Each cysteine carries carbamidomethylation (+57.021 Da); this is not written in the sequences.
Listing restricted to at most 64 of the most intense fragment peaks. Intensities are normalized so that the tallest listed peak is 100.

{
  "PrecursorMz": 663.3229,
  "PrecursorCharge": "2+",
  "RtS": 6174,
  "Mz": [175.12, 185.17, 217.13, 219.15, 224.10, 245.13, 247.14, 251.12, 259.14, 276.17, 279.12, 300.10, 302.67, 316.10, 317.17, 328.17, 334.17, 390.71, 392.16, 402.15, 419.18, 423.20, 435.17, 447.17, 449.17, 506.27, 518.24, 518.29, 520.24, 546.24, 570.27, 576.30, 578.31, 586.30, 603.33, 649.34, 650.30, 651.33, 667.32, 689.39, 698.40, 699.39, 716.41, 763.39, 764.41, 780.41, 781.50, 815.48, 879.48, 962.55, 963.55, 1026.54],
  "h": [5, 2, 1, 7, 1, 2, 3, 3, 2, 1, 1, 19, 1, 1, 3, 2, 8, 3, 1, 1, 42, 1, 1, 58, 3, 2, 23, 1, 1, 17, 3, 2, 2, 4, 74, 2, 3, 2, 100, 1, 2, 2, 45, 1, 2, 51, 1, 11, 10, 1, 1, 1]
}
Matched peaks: 175.12 [y1 +R] | 276.17 [y2 +T] | 423.20 [y3 +M[Oxidation]] | 570.27 [y4 +F] | 667.32 [y5 +P] | 334.17 [y5++] | 780.41 [y6 +L] | 390.71 [y6++] | 879.48 [y7 +V] | 1026.54 [y8 +F] | 300.10 [b3 +[Gln->pyro-Glu]-QGM] | 447.17 [b4 +F] | 546.24 [b5 +V] | 259.14 [y2-NH3] | 506.27 [y4-CH4SO] | 603.33 [y5-CH4SO] | 650.30 [y5-NH3] | 716.41 [y6-CH4SO] | 763.39 [y6-NH3] | 815.48 [y7-CH4SO] | 962.55 [y8-CH4SO] | 419.18 [a4] | 518.24 [a5] | 217.13 [internal PF-CO] | 219.15 [internal FV-CO] | 245.13 [internal PF] | 247.14 [internal FV] | 251.12 [internal MF-CO] | 279.12 [internal MF] | 392.16 [internal PFM[Oxidation]] | 963.55 [y8-CH4SO isotope]
First choice: [Gln->pyro-Glu]-QGMFVLPFM[Oxidation]TR (firm)
Modified residues: cyclisation to pyroglutamate on the N-terminus and oxidation on M9
Formula: C61H92N14O15S2
Calculated mass: 1324.6308 Da
Precursor error: +0.3 ppm
Source protein: Photosystem II CP47 reaction center protein (psbB, P37255)
Taxon: Chlamydomonas reinhardtii

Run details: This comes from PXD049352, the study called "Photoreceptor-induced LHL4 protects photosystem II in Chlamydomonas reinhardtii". This one is from Chlamydomonas reinhardtii. Peptides were generated by digestion with trypsin. The measurements were made on Orbitrap Exploris 480.